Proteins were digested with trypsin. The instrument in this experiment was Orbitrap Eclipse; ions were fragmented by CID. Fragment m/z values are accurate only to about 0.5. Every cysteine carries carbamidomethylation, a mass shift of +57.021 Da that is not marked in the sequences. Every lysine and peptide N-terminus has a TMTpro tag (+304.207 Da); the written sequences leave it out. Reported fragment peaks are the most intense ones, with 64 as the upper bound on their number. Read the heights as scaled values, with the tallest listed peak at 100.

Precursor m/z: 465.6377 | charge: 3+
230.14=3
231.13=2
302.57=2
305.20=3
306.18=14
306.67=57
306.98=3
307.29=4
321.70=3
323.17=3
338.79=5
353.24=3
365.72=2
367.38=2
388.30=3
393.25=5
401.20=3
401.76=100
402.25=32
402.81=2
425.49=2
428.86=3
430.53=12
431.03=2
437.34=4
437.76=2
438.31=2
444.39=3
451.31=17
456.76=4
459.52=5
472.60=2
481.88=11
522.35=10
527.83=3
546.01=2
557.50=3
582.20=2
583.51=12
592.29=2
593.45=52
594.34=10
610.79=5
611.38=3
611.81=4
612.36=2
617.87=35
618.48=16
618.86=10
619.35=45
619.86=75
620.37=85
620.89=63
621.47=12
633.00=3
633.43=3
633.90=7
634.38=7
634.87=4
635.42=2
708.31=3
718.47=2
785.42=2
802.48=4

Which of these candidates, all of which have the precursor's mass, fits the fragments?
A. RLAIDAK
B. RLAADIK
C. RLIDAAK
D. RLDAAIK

Best fit: C
Looking at matched b and y ions, we get 6 for A, 4 for B, 9 for C and 4 for D.

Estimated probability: 99%
Fragment annotation:
401.76 → b4^2+
437.34 → b5^2+
451.31 → y1
522.35 → y2
593.45 → y3
594.34 → y3 13C
708.31 → y4
802.48 → b4